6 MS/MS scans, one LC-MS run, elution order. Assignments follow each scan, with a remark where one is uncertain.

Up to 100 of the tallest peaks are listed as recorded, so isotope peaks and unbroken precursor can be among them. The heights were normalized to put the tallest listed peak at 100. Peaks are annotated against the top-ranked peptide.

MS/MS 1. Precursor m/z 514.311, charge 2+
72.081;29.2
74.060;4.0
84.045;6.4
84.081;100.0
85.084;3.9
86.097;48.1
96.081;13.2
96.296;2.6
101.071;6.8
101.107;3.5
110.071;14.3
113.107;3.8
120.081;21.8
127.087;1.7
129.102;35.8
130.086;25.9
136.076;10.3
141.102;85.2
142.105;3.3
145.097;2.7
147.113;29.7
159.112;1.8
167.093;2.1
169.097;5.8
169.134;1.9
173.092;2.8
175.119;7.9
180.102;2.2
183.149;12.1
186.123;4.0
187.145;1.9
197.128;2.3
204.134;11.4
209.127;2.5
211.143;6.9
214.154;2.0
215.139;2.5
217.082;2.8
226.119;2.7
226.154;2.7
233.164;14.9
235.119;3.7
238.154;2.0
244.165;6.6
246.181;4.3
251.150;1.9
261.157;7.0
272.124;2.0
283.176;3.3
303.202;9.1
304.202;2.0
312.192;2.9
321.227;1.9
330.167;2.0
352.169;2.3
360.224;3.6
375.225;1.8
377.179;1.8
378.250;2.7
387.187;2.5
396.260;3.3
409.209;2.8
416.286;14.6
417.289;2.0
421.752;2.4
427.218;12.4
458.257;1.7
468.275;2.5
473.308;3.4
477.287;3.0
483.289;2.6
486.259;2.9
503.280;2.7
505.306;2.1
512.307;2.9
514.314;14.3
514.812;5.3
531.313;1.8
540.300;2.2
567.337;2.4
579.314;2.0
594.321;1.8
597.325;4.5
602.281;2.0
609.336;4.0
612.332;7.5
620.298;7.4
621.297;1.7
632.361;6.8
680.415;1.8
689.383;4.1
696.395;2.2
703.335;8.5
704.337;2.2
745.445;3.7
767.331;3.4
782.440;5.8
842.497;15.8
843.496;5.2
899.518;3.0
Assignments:
y1 +K 147.11
y2 +V 246.18
y3 +G 303.20
y4 +L 416.29
y5 +D 531.31
y6 +T 632.36
y7 +I 745.45
y8 +P 842.50
y8^2 421.75
b1 +(cam)-K 186.12
b2 +P 283.18
b3 +I 396.26
b5 +TD 612.33
b7 +LG 782.44
y1-H2O 129.10
y1-NH3 130.09
b3-H2O 378.25
b5-H2O 594.32
p-H2O^2 505.31
p^2 514.31
int. PIT 312.19
int. ITD 330.17
int. TDLG 387.19
int. PITD 427.22
int. PITDL 540.30
int. PITDLG 597.33
Imm-V 72.08
Imm-T 74.06
Imm-K-NH3 84.08
Imm-L/I 86.10
Imm-K 101.11
Imm-K-NH3+i 85.08
y4+i 417.29
p^2+i 514.81
y8+i 843.50
Proposed peptide: (cam)-KPITDLGVK
Est. probability: 0.75
Next best: K(cam)PITDLGVK (0.10)
Too few site-determining ions to place the modification firmly.

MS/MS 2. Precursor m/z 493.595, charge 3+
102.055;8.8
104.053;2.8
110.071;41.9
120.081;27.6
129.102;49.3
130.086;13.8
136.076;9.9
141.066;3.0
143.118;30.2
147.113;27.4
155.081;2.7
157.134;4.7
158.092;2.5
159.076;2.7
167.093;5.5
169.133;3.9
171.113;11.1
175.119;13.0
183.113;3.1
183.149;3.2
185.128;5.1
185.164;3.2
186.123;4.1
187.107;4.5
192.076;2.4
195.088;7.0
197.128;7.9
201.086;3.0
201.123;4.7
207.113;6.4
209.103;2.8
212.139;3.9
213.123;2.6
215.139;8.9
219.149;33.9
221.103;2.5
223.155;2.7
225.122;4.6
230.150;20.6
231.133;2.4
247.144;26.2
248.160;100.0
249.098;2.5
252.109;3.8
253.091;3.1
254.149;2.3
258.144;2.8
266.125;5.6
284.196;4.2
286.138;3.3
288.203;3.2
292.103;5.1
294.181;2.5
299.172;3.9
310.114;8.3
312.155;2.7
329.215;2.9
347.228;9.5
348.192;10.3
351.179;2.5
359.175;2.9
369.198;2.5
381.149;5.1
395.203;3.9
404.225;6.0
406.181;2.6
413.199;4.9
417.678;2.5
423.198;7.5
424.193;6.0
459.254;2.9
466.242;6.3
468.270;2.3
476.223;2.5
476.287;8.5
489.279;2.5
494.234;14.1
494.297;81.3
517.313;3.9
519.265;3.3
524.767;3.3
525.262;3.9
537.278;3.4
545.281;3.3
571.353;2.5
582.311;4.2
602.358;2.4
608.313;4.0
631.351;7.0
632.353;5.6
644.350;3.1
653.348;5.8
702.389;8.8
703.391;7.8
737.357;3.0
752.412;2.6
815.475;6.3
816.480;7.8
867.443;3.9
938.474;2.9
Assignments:
y1 +R 175.12
y2 +H(cam) 369.20
y3 +V 468.27
y4 +N 582.31
y5 +A 653.35
y6 +V 752.41
y7 +D 867.44
y8 +A 938.47
y1-NH3 158.09
y9-H2O^2 524.77
y9-NH3^2 525.26
b2-H2O 225.12
a1 102.06
a2 215.14
Imm-H 110.07
Proposed peptide: ELGIQADVANVH(cam)R
Est. probability: 0.40
Next best: n/a

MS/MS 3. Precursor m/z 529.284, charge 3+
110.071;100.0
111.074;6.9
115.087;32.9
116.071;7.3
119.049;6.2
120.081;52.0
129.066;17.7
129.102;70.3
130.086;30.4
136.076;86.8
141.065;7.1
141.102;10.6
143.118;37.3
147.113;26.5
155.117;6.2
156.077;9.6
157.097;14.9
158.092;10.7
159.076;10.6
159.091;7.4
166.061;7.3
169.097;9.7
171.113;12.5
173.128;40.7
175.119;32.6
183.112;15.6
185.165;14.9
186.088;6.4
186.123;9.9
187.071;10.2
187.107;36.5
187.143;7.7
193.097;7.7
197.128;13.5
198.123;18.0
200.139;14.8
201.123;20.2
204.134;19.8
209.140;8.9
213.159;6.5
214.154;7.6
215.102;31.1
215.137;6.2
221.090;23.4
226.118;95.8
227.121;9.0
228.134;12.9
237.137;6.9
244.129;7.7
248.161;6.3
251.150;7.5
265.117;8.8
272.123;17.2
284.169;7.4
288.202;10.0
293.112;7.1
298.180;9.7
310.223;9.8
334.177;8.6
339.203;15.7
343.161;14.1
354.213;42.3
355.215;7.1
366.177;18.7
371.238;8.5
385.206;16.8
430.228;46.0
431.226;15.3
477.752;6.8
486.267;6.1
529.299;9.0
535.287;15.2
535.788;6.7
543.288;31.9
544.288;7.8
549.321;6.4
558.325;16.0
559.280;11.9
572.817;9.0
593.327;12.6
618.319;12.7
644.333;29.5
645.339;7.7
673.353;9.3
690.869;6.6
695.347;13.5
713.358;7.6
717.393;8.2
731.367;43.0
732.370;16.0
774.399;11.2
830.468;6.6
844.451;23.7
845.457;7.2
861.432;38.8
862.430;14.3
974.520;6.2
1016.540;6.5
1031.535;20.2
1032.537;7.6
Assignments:
y1 +K 147.11
y3 +PE(cam) 430.23
y4 +K 558.33
y5 +D 673.35
y6 +T 774.40
y7 +S 861.43
y8 +I 974.52
y9 +G 1031.54
y10^2 +L 572.82
b2 +AG 129.07
b3 +V 228.13
b4 +D 343.16
y1-H2O 129.10
y1-NH3 130.09
a3 200.14
y7+i 862.43
y9+i 1032.54
Proposed peptide: AGVDVLGISTDKPE(cam)K
Est. probability: 0.65
Next best: n/a

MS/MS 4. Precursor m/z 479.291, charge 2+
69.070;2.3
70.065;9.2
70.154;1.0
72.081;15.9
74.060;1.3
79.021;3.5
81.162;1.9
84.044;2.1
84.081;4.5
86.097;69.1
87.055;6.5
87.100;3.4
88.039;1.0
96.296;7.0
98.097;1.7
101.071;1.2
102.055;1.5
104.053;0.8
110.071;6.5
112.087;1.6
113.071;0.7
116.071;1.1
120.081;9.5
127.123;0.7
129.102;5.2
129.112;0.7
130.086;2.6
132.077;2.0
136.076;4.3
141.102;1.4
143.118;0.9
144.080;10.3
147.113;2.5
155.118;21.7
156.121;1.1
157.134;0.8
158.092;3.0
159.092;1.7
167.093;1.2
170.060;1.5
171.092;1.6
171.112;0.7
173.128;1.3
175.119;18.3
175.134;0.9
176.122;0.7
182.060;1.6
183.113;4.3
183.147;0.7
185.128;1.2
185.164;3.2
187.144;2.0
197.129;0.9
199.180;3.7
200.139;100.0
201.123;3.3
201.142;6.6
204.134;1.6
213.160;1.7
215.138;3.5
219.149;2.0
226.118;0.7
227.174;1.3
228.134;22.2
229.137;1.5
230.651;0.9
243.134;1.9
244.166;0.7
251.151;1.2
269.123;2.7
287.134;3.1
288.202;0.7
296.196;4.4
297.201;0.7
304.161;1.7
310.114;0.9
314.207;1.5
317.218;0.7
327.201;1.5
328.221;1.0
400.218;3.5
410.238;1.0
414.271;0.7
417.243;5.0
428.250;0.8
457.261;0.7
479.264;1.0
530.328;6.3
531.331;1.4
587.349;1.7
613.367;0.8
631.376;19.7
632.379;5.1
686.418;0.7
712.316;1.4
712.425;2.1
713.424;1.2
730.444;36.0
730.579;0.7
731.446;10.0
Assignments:
y1 +R 175.12
y2 +E 304.16
y3 +L 417.24
y4 +L 530.33
y5 +T 631.38
y6 +V 730.44
b2 +(cam)-GI 228.13
b3 +V 327.20
b4 +T 428.25
y1-NH3 158.09
y2-NH3 287.13
y3-NH3 400.22
y5-H2O 613.37
b4-H2O 410.24
a1 87.06
a2 200.14
int. VT-CO 173.13
int. VT-H2O 183.11
int. IV-CO 185.16
int. TL-CO 187.14
int. TL-H2O 197.13
int. LL-CO 199.18
int. VT 201.12
int. IV 213.16
int. TL 215.14
int. LL 227.17
int. LE 243.13
int. IVT-H2O 296.20
int. IVT 314.21
int. TLL 328.22
Imm-V 72.08
Imm-T 74.06
Imm-E-H2O 84.04
Imm-L/I 86.10
Imm-E 102.06
Imm-R-NH3 112.09
Imm-R 129.11
Imm-L/I+i 87.10
y1+i 176.12
a2+i 201.14
b2+i 229.14
int. IVT-H2O+i 297.20
y4+i 531.33
y5+i 632.38
y6+i 731.45
Proposed peptide: (cam)-GIVTLLER
Est. probability: 0.70
Next best: n/a

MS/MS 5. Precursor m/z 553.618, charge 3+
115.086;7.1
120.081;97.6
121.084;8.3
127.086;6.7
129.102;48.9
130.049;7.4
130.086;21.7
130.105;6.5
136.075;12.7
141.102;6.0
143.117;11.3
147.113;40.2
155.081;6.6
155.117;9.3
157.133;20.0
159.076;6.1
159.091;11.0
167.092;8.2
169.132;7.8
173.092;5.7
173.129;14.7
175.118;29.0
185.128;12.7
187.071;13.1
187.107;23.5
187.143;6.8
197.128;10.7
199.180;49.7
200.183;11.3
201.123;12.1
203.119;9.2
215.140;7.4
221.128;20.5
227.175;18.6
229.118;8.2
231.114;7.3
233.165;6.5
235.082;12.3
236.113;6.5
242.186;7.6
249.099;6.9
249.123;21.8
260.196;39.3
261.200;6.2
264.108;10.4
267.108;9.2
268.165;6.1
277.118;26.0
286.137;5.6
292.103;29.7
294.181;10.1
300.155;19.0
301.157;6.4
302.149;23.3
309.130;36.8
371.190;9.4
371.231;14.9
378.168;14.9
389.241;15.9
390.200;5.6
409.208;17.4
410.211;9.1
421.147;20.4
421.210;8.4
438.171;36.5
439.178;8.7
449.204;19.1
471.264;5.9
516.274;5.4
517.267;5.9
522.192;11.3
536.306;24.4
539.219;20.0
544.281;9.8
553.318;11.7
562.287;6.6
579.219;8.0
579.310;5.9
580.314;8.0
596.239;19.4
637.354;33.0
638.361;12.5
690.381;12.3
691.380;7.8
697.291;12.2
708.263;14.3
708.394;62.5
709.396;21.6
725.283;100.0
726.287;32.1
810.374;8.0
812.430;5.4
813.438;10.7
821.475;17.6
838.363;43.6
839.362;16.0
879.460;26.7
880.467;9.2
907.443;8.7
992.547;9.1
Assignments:
y1 +K 147.11
y2 +L 260.20
y3 +E 389.24
y4 +F 536.31
y5 +T 637.35
y6 +A 708.39
y7 +L 821.48
b2 +(cam)-NH 309.13
b3 +E 438.17
b4 +T 539.22
b5 +G 596.24
b6 +E 725.28
b7 +L 838.36
y1-H2O 129.10
y1-NH3 130.09
y2-H2O 242.19
y3-H2O 371.23
y6-H2O 690.38
b2-NH3 292.10
b3-NH3 421.15
b4-NH3 522.19
b5-NH3 579.22
b6-NH3 708.26
a6 697.29
a7 810.37
int. AT-H2O 155.08
int. LA-CO 157.13
int. TG 159.08
int. AT 173.09
int. LA 185.13
int. GE 187.07
int. LL-CO 199.18
int. TF-CO 221.13
int. LL 227.18
int. TF-H2O 231.11
int. HE-H2O 249.10
int. TF 249.12
int. HE 267.11
int. FE 277.12
int. GEL 300.16
int. TFE 378.17
int. FEL 390.20
int. ATFE 449.20
Imm-F 120.08
Imm-F+i 121.08
y1-H2O+i 130.11
int. LL-CO+i 200.18
y2+i 261.20
int. GEL+i 301.16
b3+i 439.18
y5+i 638.36
y6-H2O+i 691.38
y6+i 709.40
b6+i 726.29
b7+i 839.36
Proposed peptide: (cam)-NHETGELLATFELK
Est. probability: 0.60
Next best: NH(cam)ETGELLATFELK (0.10)
Too few site-determining ions to place the modification firmly.

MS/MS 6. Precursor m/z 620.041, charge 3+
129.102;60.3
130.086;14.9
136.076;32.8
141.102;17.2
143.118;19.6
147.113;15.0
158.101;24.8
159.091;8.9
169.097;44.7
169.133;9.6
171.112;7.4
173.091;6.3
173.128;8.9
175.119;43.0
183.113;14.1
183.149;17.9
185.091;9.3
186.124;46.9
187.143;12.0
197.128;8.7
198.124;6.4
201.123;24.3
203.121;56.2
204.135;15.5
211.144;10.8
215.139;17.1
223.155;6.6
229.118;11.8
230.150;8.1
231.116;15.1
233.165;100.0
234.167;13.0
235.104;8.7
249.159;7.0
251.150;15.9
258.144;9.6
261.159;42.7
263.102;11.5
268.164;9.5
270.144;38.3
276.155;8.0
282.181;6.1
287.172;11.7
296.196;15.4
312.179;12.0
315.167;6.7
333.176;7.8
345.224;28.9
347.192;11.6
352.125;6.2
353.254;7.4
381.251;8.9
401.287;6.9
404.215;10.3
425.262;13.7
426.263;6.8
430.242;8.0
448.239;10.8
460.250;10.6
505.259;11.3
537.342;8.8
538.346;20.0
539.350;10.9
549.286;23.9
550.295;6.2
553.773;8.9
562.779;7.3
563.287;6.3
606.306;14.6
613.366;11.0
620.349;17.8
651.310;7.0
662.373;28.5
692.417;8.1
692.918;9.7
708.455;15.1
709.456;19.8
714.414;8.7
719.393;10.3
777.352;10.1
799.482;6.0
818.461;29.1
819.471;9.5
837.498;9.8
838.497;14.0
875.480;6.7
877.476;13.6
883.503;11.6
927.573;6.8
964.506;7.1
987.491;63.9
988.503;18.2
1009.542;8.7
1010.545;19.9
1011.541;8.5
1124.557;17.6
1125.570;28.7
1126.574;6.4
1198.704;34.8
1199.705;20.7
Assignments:
y1 +K 147.11
y2 +E 276.16
y3 +A 347.19
y4 +T 448.24
y5 +T 549.29
y6 +L 662.37
y8 +GV 818.46
y12 1198.70
y13^2 +K(cam) 692.42
y15^2 +LT 799.48
b2 +LF 261.16
b8 927.57
y1-H2O 129.10
y1-NH3 130.09
y2-H2O 258.14
a2 233.17
int. PLG 268.16
int. PLGI 381.25
int. PLGIGV 537.34
a2+i 234.17
y13^2+i 692.92
y8+i 819.47
y12+i 1199.71
Proposed peptide: LFLTK(cam)PLGIGVLTTAEK
Est. probability: 0.70
Next best: (cam)-LFLTKPLGIGVLTTAEK (0.05)
Too few site-determining ions to place the modification firmly.

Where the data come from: In terms of species, the sample is from Escherichia coli. Digestion was done with trypsin. The spectra come from Q Exactive, and fragmentation was by HCD.